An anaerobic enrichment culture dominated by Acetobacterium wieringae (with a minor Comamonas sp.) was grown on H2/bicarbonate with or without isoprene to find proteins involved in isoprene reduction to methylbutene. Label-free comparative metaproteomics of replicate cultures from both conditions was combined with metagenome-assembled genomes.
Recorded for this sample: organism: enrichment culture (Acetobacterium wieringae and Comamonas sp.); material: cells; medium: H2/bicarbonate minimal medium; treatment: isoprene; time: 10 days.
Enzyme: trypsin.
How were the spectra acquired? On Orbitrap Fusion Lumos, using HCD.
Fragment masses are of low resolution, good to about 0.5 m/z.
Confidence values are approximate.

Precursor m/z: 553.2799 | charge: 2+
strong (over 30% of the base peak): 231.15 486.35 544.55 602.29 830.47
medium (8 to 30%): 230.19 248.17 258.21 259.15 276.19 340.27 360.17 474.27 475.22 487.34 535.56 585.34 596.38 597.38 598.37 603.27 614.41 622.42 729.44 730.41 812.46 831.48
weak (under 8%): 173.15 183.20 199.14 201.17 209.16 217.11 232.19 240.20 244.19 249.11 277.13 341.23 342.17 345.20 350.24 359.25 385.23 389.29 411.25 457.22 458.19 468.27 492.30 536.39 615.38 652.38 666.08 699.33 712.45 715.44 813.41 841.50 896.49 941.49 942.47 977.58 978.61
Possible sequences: {"QFTDQPIEK": "high, 99%"}
Mass error: +0.1 ppm | Matched intensity: 68% | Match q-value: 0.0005 | Measured neutral mass: 1104.545 Da | Stretches of unproven order: I7-K9
Assignments:
248.17  a2
258.21  b2-H2O or y2-H2O
276.19  b2 or y2
359.25  b3-H2O
360.17  b3-NH3
389.29  y3
468.27  y4-H2O
474.27  b4-H2O
486.35  y4
487.34  y4+i
492.30  b4
544.55  precursor-H2O(2+)
596.38  y5-H2O
597.38  y5-NH3
598.37  y5-NH3+i
602.29  b5-H2O
614.41  y5
615.38  y5+i
699.33  b6-H2O
712.45  y6-NH3
729.44  y6
730.41  y6+i
812.46  b7-H2O or y7-H2O
830.47  y7
831.48  y7+i
941.49  b8-H2O
977.58  y8
978.61  y8+i